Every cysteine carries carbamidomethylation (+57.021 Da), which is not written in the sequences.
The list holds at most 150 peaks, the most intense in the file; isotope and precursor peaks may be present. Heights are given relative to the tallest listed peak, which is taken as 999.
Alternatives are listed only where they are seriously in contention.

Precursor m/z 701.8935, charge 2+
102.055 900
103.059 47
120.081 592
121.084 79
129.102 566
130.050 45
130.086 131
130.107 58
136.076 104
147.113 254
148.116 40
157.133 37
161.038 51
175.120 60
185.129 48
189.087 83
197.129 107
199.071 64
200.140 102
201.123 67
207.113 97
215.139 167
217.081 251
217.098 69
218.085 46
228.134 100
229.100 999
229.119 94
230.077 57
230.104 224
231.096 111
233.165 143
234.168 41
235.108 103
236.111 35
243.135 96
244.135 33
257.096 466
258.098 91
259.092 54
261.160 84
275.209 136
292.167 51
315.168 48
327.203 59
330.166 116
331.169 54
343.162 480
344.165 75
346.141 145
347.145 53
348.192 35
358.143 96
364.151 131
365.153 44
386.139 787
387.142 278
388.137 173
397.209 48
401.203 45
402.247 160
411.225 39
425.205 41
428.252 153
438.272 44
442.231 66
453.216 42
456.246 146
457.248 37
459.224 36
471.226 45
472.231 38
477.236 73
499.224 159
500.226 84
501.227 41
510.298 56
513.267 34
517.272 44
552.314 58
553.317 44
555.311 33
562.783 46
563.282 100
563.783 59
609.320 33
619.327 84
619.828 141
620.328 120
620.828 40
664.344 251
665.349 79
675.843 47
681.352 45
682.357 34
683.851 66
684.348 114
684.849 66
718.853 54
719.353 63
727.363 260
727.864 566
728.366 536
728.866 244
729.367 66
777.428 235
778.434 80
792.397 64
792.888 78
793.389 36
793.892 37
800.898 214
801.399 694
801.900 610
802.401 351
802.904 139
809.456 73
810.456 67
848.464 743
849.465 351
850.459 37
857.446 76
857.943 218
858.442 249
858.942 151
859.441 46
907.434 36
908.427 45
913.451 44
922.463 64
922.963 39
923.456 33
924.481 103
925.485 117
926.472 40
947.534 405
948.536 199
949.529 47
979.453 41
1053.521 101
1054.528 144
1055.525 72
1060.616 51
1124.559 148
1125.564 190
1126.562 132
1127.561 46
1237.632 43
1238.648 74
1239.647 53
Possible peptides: {"LDNLVAIFDINR": "99%"}
Mods: none | Molecular formula: C63H103N17O19 | Mass error: +7.7 ppm | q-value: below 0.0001 | Precursor neutral mass: 1401.772 Da
Peak labels:
ion	m/z
y1	175.120
y3	402.247
y4	517.272
y5	664.344
y6	777.428
y7	848.464
y8	947.534
y9	1060.616
b2	229.119
b3	343.162
b4	456.246
b5	555.311
b6-NH3	609.320
a2	201.123
a3	315.168
a4	428.252
int(NLV)	327.203
int(DNLV)	442.231
imm. F	120.081
imm. F isotope	121.084
b3 isotope	344.165
b4 isotope	457.248
y5 isotope	665.349
y6 isotope	778.434
y7 isotope	849.465
y8 isotope	948.536

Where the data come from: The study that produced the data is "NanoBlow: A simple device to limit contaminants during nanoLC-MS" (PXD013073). The biological source of the sample is Mus musculus. Sample details: material: brain tryptic digest; dose: 100 ng peptide injected. Digestion protease: trypsin. Spectra from Q Exactive, fragmentation method HCD.